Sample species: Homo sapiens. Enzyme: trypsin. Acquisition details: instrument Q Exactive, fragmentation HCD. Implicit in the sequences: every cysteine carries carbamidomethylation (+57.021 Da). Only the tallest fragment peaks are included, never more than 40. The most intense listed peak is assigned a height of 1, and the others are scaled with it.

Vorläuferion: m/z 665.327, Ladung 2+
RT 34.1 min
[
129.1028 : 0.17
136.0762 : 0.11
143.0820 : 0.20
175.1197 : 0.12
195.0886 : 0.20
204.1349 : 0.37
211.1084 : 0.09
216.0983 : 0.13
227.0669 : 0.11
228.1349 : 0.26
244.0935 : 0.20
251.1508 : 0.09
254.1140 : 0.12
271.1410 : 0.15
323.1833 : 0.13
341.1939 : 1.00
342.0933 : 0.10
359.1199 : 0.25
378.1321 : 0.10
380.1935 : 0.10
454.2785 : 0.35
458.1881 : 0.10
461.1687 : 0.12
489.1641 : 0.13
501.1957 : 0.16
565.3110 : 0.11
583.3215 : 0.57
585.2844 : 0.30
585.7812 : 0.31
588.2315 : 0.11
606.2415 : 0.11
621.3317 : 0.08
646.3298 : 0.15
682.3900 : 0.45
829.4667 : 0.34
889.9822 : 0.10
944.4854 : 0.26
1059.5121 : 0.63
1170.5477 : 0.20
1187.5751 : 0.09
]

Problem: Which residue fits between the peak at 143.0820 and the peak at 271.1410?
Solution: Delta = 128.0590; match: glutamine (Q) (residue mass 128.0586).

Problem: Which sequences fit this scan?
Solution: (carb)-VQDDFVEIHGK - fairly confident, 85%

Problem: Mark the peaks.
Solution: 204.1349 (y2 +GK), 341.1939 (y3 +H), 454.2785 (y4 +I), 583.3215 (y5 +E), 682.3900 (y6 +V), 829.4667 (y7 +F), 944.4854 (y8 +D), 1059.5121 (y9 +D), 1187.5751 (y10 +Q), 143.0820 (b1 +(carb)-V), 271.1410 (b2 +Q), 501.1957 (b4 +DD), 129.1028 (y1-H2O), 323.1833 (y3-H2O), 565.3110 (y5-H2O), 1170.5477 (y10-NH3), 585.2844 (y10-H2O²⁺), 585.7812 (y10-NH3²⁺), 254.1140 (b2-NH3), 195.0886 (int HG), 216.0983 (int QD-CO), 244.0935 (int QD), 251.1508 (int IH), 359.1199 (int QDD), 378.1321 (int DDF), 380.1935 (int EIH)

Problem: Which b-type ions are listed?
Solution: b1, b2 and b4.

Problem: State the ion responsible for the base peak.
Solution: Identity of m/z 341.1939: y3 - the last 3 residues (HGK), charge 1+.

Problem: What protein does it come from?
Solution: Alpha-crystallin A chain (CRYAA, P02489), residues 89 to 99.

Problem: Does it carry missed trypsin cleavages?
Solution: No site was missed.